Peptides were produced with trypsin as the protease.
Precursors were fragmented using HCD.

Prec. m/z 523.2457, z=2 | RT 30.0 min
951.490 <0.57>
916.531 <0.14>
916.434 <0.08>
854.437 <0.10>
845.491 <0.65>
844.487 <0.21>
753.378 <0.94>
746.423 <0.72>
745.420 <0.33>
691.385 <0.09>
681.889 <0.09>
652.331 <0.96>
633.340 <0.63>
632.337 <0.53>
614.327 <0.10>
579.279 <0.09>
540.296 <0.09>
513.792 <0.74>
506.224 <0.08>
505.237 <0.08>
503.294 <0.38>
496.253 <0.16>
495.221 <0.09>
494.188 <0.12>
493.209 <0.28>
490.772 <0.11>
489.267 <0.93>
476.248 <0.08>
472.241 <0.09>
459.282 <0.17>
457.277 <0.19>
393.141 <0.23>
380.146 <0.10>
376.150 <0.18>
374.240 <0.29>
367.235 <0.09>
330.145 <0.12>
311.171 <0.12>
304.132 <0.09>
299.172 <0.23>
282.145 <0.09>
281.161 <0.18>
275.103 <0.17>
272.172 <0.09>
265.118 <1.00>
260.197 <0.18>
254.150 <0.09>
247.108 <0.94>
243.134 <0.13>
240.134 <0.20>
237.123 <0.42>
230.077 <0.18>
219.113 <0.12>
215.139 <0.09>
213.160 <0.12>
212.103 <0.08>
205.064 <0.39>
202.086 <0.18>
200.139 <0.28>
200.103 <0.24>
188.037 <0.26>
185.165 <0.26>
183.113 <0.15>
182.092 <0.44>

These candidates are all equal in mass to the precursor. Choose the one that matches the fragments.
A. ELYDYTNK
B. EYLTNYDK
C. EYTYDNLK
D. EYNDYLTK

Answer C: EYTYDNLK. Ion types: b and y; matched: 2 for A, 2 for B, 6 for C and 2 for D.

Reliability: high
Peak annotations: a2 (265.118), y5 (652.331), y6 (753.378), y4 (489.267), y3 (374.240), int. YDN (393.141), b3-H2O (376.150), y2 (260.197), b2-H2O (275.103), int. TYDN (494.188), int. TYD (380.146), y4-NH3 (472.241), int. YDNL (506.224), y7 (916.434)
Likely interfering peptide: QAVIESAAVR (2+), giving b2 (200.103), b3 (299.172), y5 (503.294), y6 (632.337), y7 (745.420), y8 (844.487)